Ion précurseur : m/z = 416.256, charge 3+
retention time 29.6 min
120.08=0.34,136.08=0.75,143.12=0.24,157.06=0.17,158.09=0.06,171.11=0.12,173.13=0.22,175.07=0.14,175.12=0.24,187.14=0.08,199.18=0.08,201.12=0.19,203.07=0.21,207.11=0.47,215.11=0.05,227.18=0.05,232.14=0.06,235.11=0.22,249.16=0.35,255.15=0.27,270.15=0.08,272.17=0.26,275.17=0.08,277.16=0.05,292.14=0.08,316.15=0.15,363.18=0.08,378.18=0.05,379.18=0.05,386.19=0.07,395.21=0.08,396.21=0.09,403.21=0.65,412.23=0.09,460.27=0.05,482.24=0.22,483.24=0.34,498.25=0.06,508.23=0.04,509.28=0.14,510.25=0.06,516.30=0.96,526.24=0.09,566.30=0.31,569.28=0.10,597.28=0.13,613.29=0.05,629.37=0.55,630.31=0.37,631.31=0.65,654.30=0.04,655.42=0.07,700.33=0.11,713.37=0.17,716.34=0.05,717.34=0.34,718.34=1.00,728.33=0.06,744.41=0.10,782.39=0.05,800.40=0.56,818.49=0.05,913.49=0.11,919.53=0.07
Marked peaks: 136.08 -> Imm-Y; 158.09 -> y1-NH3+; 175.12 -> y1+; 187.14 -> a2+; 460.27 -> y8++; 655.42 -> y6+; 818.49 -> y7+; 919.53 -> y8+
Rank 1: LTITYGPKVVR
ID confidence: 0.90
Other contenders: -
Chemical formula: C58H99N15O15 | Backbone bonds with an ion: 4 of 10 | Source protein: Fatty acid-binding protein, liver (Fabp1, P12710) | Location: 50-60 | Precursor neutral mass: 1245.746 Da | Order not fixed by the main ion series: L1-I3, G6-V10
Likely interfering peptide: SDLLMPR/2 at m/z 416.22, with 203.07 -> b2+; 272.17 -> y2+; 316.15 -> b3+; 403.21 -> y3+; 516.30 -> y4+; 744.41 -> y6+

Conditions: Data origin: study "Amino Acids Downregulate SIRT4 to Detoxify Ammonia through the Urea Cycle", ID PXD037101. This one is from Mus musculus. Experimental condition: material: liver; extract: carbamyl-lysine peptide immunoenrichment. Digestion: trypsin. Instrument: Orbitrap Fusion Lumos (fragmentation by HCD).